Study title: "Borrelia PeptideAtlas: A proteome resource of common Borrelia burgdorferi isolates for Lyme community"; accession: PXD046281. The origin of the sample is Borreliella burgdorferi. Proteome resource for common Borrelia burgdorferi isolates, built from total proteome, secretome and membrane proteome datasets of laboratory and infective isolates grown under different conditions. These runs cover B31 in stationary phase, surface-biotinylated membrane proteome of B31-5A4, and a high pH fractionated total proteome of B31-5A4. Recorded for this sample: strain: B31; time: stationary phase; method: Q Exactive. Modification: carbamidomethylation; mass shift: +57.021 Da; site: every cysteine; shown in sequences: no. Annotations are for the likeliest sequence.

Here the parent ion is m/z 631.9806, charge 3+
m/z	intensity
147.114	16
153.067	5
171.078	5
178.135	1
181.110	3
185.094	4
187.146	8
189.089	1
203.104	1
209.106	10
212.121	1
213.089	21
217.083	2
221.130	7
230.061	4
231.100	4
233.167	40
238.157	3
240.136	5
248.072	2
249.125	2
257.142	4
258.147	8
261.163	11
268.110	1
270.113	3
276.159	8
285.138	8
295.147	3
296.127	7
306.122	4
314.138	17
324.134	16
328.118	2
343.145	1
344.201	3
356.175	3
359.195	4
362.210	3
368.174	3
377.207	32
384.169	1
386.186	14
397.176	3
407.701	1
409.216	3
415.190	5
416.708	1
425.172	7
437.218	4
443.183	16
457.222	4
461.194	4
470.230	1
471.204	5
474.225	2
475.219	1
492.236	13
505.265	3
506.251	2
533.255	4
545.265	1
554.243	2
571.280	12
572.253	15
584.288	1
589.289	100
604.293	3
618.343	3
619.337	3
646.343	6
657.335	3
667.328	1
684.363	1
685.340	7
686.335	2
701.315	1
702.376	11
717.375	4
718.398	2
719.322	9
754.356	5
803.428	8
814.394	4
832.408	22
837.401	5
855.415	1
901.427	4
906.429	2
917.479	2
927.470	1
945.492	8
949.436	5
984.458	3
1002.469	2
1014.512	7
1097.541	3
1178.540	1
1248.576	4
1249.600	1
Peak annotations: -
Suggested sequence: no reliable match